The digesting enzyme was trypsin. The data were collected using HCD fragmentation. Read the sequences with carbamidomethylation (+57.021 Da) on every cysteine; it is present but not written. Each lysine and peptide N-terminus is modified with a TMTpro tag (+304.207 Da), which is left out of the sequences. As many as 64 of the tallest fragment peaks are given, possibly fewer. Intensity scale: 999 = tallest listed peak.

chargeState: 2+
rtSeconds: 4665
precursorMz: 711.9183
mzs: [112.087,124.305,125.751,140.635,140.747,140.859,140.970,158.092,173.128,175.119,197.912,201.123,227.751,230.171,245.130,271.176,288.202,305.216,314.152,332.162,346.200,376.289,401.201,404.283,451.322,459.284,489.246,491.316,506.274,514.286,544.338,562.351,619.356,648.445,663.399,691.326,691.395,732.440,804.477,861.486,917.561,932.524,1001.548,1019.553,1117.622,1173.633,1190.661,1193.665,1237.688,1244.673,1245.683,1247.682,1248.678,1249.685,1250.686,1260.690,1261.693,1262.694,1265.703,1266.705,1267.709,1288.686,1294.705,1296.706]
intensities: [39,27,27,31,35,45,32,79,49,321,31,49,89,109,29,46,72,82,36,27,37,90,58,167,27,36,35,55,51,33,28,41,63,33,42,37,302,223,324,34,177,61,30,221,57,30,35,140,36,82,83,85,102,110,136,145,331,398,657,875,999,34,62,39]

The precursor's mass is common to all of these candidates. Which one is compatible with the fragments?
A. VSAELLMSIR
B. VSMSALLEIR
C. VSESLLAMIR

Result: A, VSAELLMSIR. The counts of b and y ions that match are 14 for A, 6 for B and 6 for C.

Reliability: very high, 99%
Assigned peaks: y1 at 175.119, y2 at 288.202, y4 at 506.274, y5 at 619.356, y6 at 732.440, y7 at 861.486, y8 at 932.524, y9 at 1019.553, b1 at 404.283, b2 at 491.316, b3 at 562.351, b4 at 691.395, b5 at 804.477, b6 at 917.561, y1-NH3 at 158.092, y2-NH3 at 271.176, y4-NH3 at 489.246, y9-H2O at 1001.548, b3-H2O at 544.338, b8-H2O at 1117.622, a1 at 376.289, a4 at 663.399, int(LMS-H2O) at 314.152, int(LMS) at 332.162, int(SAEL) at 401.201, immonium R-NH3 at 112.087, intact tag at 305.216